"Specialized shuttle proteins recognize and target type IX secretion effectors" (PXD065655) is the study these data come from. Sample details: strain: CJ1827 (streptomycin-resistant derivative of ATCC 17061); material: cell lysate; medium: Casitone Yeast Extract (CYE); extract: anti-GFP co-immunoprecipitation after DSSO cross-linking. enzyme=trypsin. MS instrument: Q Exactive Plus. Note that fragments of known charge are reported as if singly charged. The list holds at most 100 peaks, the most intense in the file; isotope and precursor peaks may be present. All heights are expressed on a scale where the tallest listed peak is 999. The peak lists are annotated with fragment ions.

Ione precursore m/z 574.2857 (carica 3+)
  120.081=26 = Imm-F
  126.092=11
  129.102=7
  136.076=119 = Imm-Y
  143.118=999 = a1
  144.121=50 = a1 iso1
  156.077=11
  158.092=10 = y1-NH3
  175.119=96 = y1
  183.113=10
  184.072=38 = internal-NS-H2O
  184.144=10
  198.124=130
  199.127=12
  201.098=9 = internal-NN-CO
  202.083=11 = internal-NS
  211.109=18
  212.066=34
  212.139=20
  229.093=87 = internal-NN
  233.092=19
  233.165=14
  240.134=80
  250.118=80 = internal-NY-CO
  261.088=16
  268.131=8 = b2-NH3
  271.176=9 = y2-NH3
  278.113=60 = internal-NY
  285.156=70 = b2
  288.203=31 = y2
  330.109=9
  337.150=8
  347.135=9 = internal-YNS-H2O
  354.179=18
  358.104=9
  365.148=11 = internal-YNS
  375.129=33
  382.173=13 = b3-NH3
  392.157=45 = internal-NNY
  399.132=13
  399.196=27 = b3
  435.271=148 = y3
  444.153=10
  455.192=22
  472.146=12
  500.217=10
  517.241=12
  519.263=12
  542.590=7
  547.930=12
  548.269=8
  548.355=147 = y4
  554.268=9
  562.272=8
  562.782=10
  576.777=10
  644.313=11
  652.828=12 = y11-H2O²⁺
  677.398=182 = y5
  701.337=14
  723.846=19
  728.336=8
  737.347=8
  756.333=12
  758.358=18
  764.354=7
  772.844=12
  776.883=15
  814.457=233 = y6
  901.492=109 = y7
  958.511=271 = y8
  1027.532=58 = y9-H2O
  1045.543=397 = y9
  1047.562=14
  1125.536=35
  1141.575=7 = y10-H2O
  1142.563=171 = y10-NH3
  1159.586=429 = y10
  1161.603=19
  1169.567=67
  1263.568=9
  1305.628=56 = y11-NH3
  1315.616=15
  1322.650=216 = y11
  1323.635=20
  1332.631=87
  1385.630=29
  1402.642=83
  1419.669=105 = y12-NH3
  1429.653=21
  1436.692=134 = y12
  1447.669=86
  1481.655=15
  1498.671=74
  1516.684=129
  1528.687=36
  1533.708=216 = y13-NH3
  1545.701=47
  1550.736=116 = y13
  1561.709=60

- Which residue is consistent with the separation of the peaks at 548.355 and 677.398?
  The spacing of 129.043 matches glutamate (E), whose residue mass is 129.043.

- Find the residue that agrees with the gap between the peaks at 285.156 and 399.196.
  Gap: 114.040 | Match: asparagine (N) | Residue mass: 114.043

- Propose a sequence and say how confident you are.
  (cam)-LNNYNSGSHEIFLR [0.85]

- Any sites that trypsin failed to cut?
  No missed cleavages.

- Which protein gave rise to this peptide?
  Type IX secretion system membrane protein, PorP/SprF family (SAMN05444388_1028, A0A1M5IBR8), residues 276 to 289; number of other genes with the same peptide: 1.